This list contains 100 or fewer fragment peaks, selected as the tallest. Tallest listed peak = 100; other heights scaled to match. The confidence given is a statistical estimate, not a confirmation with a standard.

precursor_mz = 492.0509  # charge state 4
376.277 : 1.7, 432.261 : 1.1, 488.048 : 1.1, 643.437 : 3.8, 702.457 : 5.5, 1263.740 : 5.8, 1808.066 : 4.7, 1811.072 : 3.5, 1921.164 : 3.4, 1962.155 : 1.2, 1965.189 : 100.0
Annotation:
mz,ion
376.277,y1
643.437,y4
1263.740,y9
702.457,b2
1965.189,p
Peptide call: [+229.1629]-K[+229.1629]DHRPETPGIK[+229.1629] [0.90]
Modifications: a TMT 6/10/11-plex tag on the N-terminus, a TMT 6/10/11-plex tag on K1 and a TMT 6/10/11-plex tag on K11
Elemental formula: C79[13C]12H152N21[15N]3O23
Matched intensity: 89%
Bond coverage: 3 of 10
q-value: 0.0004
Protein: PH and SEC7 domain-containing protein 3 (Psd3, Q2PFD7)
Location: 1023-1033
Species: Mus musculus
Observed mass: 1964.174 Da

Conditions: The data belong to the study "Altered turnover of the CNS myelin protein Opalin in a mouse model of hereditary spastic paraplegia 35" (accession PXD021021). The biological material was derived from Mus musculus. Sample conditions: material: brain myelin; mixed conditions: wild type and FA2H knockout at 6, 13 and 17 months. Protease: trypsin. The spectra were recorded on LTQ Orbitrap Velos. Charge deconvolution was applied to those fragments whose charge was readable.